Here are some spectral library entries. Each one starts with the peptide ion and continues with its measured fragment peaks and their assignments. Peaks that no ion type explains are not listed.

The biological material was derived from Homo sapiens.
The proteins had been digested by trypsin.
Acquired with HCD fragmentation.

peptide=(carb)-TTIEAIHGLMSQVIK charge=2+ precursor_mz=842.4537
1012.556:100% y9
875.497:73% y8
488.232:66% b4
559.270:51% b5
228.097:45% b2-H2O
359.191:40% b3
260.196:29% y2
1196.674:29% y11
1125.639:28% y10
147.112:27% y1
506.782:27% y9++
341.180:24% b3-H2O
979.522:22% b9
129.102:19% y1-H2O
130.086:16% y1-NH3
246.107:15% b2
809.406:15% b7
705.391:15% y6
314.168:14% internal IEA
1424.721:13% b13
574.356:13% y5
833.946:12% parent-NH3++
1110.553:12% b10
359.260:11% y3
331.195:10% a3
818.474:10% y7
243.132:10% internal IE
187.144:10% internal TI-CO
215.138:10% internal TI
598.845:9% y11++
719.907:9% y13++
663.360:9% y12++
344.180:8% internal TIE
672.346:8% b6
216.097:7% internal SQ
415.216:7% internal TIEA
563.322:6% y10++
228.133:6% internal QV
197.128:6% internal TI-H2O
315.166:6% internal SQV
770.428:6% y14++
439.210:6% internal HGLM
470.224:5% b4-H2O
322.185:5% internal AIH
242.185:5% y2-H2O
1407.676:5% b13-NH3
308.169:4% internal IHG
1537.787:4% b14
Estimated confidence: 99%